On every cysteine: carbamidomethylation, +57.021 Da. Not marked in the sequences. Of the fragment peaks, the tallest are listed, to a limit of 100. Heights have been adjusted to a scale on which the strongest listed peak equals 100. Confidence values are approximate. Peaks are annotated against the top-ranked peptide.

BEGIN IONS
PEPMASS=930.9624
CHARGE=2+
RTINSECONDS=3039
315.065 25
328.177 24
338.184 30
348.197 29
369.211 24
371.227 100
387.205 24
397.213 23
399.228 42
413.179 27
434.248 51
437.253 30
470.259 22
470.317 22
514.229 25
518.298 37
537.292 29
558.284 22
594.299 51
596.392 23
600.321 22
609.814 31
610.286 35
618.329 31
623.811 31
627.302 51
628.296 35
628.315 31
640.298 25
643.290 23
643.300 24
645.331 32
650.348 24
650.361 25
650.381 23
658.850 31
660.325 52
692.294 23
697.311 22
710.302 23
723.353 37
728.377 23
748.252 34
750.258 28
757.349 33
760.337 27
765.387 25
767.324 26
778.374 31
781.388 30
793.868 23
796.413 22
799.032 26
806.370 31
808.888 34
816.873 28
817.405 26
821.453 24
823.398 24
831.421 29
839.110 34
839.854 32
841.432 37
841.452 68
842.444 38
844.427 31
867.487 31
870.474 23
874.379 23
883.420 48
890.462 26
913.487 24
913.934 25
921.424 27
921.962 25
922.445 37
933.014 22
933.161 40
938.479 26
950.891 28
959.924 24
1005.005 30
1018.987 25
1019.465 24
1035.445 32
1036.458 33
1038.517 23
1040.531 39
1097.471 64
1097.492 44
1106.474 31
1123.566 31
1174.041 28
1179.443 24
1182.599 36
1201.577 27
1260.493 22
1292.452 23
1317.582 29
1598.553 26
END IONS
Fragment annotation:
338.184 y2
437.253 y3
650.361 y5
765.387 y6
1038.517 y9
1201.577 y10
399.228 b4
660.325 b6
823.398 b7
723.353 y12-17(2+)
643.300 b6-17
806.370 b7-17
371.227 a4
921.962 p-18(2+)
922.445 p-17(2+)
First choice: IDGIFNYTTADNVVYR
Confidence in the match: 0.90
PTMs: none | Monoisotopic mass: 1859.9054 Da | Precursor mass error: +2.6 ppm | Explained intensity: 17% | Backbone bonds with an ion: 7 of 15 | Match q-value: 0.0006 | Protein match: Small ribosomal subunit protein eS1 (rps3ae, A0ABY6HJZ7) | Residues: 107-122 | Organism: Candidatus Lokiarchaeum | Measured neutral mass: 1859.910 Da | Order taken from the database: I1-I4, F5-N6, T8-A10, N12-V13, Y15-R16

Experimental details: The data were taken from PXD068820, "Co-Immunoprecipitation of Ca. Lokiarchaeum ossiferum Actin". Sample from Candidatus Lokiarchaeum ossiferum. Conditions of this sample: material: formaldehyde-crosslinked cell lysate; treatment: IgG beads (control); extract: immunoprecipitation, on-bead digest. Cleaved with trypsin. Measured on timsTOF HT.